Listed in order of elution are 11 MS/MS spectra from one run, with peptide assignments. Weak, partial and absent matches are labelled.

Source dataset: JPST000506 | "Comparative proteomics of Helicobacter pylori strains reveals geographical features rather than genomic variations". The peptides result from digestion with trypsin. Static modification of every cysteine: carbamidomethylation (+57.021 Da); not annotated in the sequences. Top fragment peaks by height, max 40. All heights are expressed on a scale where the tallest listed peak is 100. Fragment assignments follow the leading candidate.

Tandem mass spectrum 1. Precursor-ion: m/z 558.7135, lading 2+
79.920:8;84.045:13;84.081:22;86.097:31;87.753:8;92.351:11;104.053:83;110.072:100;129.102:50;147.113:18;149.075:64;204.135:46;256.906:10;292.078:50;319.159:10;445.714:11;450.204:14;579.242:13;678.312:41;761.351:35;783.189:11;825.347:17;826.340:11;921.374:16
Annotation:
84.045,imm(E-18)
84.081,imm(K-17)
104.053,imm(M)
129.102,y1-18
147.113,y1
204.135,y2
292.078,b2
319.159,y3
450.204,y4
579.242,y5
678.312,y6
761.351,y7-64
825.347,y7
921.374,y8-64
Possible peptides:
#1 MCM(+15.99)VEMDGK [near certain]

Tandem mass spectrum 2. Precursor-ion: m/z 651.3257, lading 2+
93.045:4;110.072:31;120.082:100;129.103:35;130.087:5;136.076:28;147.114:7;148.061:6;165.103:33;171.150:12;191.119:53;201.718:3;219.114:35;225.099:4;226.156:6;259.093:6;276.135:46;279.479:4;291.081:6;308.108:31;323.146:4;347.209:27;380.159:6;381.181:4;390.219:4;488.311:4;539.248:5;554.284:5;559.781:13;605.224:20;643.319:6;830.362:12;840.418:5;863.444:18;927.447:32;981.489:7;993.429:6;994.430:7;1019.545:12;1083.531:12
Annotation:
120.082,imm(F)
129.103,y1-18
130.087,y1-17
147.114,y1
191.119,a2
219.114,b2
276.135,b3
381.181,y3
539.248,y5
840.418,y8
863.444,y9-64
927.447,y9
1019.545,y11-64
1083.531,y11
Possible peptides:
#1 FAGVSSTLGTSM(+15.99)K [near certain]

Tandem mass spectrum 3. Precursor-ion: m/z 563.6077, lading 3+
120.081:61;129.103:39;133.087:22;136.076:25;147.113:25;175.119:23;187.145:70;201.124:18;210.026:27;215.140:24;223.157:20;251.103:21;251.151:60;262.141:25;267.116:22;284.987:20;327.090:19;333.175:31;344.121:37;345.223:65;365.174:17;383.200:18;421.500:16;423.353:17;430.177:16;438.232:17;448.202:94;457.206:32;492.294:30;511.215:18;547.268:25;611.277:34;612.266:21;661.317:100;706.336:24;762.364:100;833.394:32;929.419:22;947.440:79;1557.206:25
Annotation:
129.103,y1-18
147.113,y1
187.145,internal TI-28
215.140,internal TI
262.141,y2
327.090,b4-17
333.175,y3
344.121,b4
448.202,y4
457.206,b5
511.215,b6-17
547.268,y5
611.277,b7-18
612.266,b7-17
661.317,y6
762.364,y7
833.394,y8
929.419,y9-18
947.440,y9
Possible peptides:
#1 NGGDIATINATNVDADK [near certain]

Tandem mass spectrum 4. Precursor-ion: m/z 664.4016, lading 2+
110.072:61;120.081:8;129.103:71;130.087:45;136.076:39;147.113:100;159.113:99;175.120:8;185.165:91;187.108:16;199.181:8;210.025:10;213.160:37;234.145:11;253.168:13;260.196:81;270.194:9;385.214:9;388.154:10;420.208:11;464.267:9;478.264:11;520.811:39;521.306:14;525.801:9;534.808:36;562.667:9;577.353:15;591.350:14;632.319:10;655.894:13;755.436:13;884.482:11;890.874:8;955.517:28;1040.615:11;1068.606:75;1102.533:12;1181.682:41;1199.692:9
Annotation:
129.103,y1-18
130.087,y1-17
147.113,y1
253.168,b2-17
260.196,y2
270.194,b2
385.214,b3
478.264,b8^2
520.811,y9-18^2
525.801,b9-18^2
534.808,b9^2
591.350,b10^2
655.894,p-17^2
755.436,b6
884.482,b7
955.517,b8
1040.615,y9-18
1068.606,b9
1181.682,b10
Possible peptides:
#1 LRDKLEEALLK [near certain]

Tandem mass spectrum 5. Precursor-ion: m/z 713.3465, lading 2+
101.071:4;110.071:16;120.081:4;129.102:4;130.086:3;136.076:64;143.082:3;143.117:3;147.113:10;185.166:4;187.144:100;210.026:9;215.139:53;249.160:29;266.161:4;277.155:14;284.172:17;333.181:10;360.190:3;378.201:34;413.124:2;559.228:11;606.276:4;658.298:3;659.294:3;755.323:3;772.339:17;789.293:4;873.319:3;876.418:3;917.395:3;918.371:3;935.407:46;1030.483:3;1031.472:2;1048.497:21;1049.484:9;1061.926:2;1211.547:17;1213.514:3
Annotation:
110.071,imm(H)
129.102,y1-18
130.086,y1-17
136.076,imm(Y)
147.113,y1
187.144,a2
215.139,b2
249.160,internal LY-28
266.161,y2-18
277.155,internal LY
284.172,y2
360.190,b3-18
378.201,b3
413.124,internal CDH
559.228,y4
606.276,y9^2
658.298,y5
772.339,y6
917.395,y7-18
918.371,y7-17
935.407,y7
1030.483,y8-18
1048.497,y8
1211.547,y9
Possible peptides:
#1 TLYIYNVCDHK [near certain]

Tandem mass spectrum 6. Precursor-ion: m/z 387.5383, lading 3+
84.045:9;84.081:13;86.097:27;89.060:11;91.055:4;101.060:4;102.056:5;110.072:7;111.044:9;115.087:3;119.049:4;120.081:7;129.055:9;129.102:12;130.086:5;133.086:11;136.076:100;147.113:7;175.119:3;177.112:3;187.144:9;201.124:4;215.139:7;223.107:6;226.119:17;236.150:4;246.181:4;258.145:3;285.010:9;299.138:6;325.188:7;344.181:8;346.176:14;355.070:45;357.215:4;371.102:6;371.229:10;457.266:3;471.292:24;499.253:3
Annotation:
84.045,imm(Q-17)
84.081,imm(K-17)
86.097,imm(L/I)
129.102,y1-18
130.086,y1-17
136.076,imm(Y)
147.113,y1
201.124,b2
226.119,internal PQ
236.150,y4^2
246.181,y2
325.188,internal PQV
346.176,b3-18
357.215,y3-17
471.292,y4
Possible peptides:
#1 LSYYYPQVK [near certain]

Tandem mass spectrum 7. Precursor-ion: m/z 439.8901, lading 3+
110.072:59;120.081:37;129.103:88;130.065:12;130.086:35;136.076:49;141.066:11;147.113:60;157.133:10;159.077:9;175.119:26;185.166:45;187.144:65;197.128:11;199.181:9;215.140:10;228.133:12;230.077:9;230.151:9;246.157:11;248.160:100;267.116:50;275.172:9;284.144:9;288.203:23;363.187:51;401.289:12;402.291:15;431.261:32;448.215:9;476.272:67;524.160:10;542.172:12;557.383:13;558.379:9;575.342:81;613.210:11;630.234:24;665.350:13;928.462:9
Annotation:
129.103,y1-18
130.086,y1-17
147.113,y1
230.077,b2
230.151,y2-18
248.160,y2
363.187,y3
476.272,y4
542.172,b5-17
575.342,y5
613.210,b6-17
630.234,b6
Possible peptides:
#1 DNEEAALVLDTK [toss-up]
#2 DNEEAAIVLDTK [toss-up]

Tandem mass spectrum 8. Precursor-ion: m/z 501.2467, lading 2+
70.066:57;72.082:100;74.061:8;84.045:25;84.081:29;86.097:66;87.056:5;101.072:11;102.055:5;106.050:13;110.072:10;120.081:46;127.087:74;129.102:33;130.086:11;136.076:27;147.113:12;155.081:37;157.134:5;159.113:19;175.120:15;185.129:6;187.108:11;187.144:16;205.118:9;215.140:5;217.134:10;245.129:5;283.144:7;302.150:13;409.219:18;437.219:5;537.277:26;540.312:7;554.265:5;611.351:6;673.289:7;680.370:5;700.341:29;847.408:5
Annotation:
70.066,imm(P)
84.045,imm(Q-17)
101.072,imm(Q)
120.081,imm(F)
127.087,a2
136.076,imm(Y)
155.081,b2
175.120,y1
217.134,internal PF-28
245.129,internal PF
302.150,b3
409.219,y3
537.277,y4
700.341,y5
847.408,y6
Possible peptides:
#1 GPFYQSFR [near certain]

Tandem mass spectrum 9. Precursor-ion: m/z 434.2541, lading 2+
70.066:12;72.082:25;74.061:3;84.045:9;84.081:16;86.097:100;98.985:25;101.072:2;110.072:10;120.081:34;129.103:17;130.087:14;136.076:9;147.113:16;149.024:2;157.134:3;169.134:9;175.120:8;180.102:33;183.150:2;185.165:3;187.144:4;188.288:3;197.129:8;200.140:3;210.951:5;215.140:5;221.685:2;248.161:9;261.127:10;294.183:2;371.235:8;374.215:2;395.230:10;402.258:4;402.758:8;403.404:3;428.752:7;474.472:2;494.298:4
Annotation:
72.082,imm(V)
74.061,imm(T)
84.081,imm(K-17)
86.097,imm(L/I)
120.081,imm(F)
129.103,y1-18
130.087,y1-17
147.113,y1
197.129,b2-64
248.161,y2
261.127,b2
374.215,b3
395.230,y3
402.258,p-64^2
494.298,y4
Possible peptides:
#1 LM(+15.99)IVFTK [near certain]

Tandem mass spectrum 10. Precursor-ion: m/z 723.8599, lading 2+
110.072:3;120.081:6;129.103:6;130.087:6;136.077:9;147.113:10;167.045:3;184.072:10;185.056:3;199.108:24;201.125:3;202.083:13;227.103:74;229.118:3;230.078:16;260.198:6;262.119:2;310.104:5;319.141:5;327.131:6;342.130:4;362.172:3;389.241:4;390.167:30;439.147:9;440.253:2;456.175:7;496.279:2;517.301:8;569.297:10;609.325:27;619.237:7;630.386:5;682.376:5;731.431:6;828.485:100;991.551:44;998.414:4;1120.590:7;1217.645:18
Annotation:
129.103,y1-18
130.087,y1-17
136.077,imm(Y)
147.113,y1
199.108,internal PT
202.083,a2
227.103,internal PE
230.078,b2
260.198,y2
310.104,b3-17
327.131,b3
342.130,internal DPE
362.172,internal YPT
389.241,y3
390.167,internal PEY
439.147,b4-17
440.253,internal PTIQ
456.175,b4
496.279,y8^2
517.301,y4
569.297,internal PTIQE
609.325,y10^2
619.237,b5
630.386,y5
682.376,internal PTIQEI
731.431,y6
828.485,y7
991.551,y8
1120.590,y9
1217.645,y10
Possible peptides:
#1 NDPEYPTIQEIK [near certain]

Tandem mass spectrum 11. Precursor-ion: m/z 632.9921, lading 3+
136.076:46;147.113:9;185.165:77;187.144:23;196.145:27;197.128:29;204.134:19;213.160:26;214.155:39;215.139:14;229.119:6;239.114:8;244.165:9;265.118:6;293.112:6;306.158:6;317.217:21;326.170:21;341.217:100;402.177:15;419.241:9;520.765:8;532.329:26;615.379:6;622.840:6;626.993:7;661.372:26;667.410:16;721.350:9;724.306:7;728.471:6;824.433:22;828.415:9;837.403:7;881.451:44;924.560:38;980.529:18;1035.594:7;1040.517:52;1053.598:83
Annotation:
136.076,imm(Y)
147.113,y1
204.134,y2
214.155,a2
317.217,y3
326.170,b3-17
402.177,internal YTH
520.765,y10^2
626.993,p-18^3
721.350,y13^2
828.415,y15^2
1040.517,y10
Possible peptides:
#1 QITIYTHPSDMGHVIGK [very likely]